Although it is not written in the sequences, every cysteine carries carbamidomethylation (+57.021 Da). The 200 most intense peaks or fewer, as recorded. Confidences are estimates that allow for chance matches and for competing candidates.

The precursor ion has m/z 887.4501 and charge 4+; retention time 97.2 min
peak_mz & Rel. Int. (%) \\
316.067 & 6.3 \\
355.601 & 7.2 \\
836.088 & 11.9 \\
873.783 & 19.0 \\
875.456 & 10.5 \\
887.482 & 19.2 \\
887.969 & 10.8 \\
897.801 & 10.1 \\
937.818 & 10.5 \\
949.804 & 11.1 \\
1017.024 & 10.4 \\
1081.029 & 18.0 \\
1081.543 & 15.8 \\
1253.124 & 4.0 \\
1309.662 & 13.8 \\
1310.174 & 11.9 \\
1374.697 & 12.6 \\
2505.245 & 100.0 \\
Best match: VETTDGVVQLSGTVETQEQSDRAESIAKAVDGVK
Assignment confidence: tentative, 60%
Ions assigned: 1081.029 y20++, 1253.124 y24++, 1309.662 y25++, 1310.174 y25++ iso1, 2505.245 y24

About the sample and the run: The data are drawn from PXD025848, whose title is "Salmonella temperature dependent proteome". Sample organism: Salmonella enterica subsp. enterica serovar Typhimurium str. 14028S. Recorded for this sample: strain: 14028s (NCTC 12023); genotype: wild type; material: whole cell lysate; treatment: growth temperature 20 °C; medium: LB medium. Digestion was done with trypsin. Analysis was carried out on Q Exactive.